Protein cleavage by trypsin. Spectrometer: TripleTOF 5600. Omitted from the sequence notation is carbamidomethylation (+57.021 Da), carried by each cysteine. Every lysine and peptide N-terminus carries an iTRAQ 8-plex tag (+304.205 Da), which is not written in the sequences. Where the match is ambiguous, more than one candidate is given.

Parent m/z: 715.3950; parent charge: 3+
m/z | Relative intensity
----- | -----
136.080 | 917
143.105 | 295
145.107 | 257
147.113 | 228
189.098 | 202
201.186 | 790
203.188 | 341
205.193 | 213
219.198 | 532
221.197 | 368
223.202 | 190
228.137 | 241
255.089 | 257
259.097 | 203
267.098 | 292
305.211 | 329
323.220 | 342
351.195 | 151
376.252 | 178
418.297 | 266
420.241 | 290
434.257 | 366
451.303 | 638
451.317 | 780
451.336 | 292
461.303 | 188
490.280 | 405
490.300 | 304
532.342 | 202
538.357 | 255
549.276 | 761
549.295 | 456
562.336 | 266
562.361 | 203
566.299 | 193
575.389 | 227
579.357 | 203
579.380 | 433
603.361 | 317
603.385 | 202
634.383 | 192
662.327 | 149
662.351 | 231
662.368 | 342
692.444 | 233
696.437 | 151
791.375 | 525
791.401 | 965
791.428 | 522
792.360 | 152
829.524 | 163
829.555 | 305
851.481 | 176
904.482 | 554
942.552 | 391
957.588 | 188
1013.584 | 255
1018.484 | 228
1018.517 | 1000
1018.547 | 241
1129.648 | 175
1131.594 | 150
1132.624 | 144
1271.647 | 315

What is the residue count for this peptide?
A total of 13 residues.

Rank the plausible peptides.
EDIELNLASYLQK, very strong, 99%

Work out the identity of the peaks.
451.317 (y1), 579.380 (y2), 942.552 (y5), 1013.584 (y6), 434.257 (b1), 549.276 (b2), 662.368 (b3), 791.401 (b4), 904.482 (b5), 1018.547 (b6), 562.361 (y2-NH3), 634.383 (a3), 305.211 (intact tag)